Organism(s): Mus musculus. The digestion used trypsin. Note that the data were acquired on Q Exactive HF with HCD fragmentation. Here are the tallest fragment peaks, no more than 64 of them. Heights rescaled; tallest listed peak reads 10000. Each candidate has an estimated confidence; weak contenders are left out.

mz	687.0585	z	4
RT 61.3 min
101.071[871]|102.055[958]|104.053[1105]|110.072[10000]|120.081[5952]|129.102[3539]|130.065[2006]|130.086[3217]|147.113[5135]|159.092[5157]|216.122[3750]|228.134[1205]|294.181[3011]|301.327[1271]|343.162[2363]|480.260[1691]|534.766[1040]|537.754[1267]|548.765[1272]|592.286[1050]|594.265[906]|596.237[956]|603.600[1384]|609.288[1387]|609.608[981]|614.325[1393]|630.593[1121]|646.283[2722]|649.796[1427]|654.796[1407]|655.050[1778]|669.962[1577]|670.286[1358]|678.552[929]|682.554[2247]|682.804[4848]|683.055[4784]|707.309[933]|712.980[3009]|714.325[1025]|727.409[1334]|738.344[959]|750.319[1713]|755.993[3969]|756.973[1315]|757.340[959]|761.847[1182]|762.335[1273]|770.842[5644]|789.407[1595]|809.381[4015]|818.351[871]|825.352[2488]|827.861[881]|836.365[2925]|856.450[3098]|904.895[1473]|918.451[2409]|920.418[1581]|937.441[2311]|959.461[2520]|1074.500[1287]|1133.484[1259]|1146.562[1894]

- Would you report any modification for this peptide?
  No, nothing to report.

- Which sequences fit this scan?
  EIRSQLECHSDQNMHQAEEWFK [firm, 99%]

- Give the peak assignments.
  101.071 = Q immonium, 102.055 = a(1), 104.053 = M immonium, 110.072 = H immonium, 120.081 = F immonium, 129.102 = y(1)-H2O, 130.086 = y(1)-NH3, 147.113 = y(1), 159.092 = W immonium, 294.181 = y(2), 480.260 = y(3), 537.754 = y(8)++, 548.765 = b(9)++, 592.286 = b(10)++, 594.265 = y(9)-H2O++, 603.600 = b(15)+++, 614.325 = b(5), 630.593 = y(15)+++, 646.283 = b(16)+++, 649.796 = b(11)++, 654.796 = y(21)++++, 655.050 = y(21)++++ isotope, 669.962 = b(17)+++, 682.554 = precursor-H2O++++, 682.804 = precursor-NH3++++, 683.055 = precursor-NH3++++ isotope, 712.980 = b(18)+++, 727.409 = b(6), 738.344 = y(5), 755.993 = b(19)+++, 761.847 = b(13)-H2O++, 762.335 = b(13)-NH3++, 770.842 = b(13)++, 809.381 = y(6), 825.352 = y(13)++, 836.365 = b(14)++, 856.450 = b(7), 904.895 = b(15)++, 920.418 = y(7)-NH3, 937.441 = y(7), 959.461 = b(8), 1074.500 = y(8), 1133.484 = b(19)++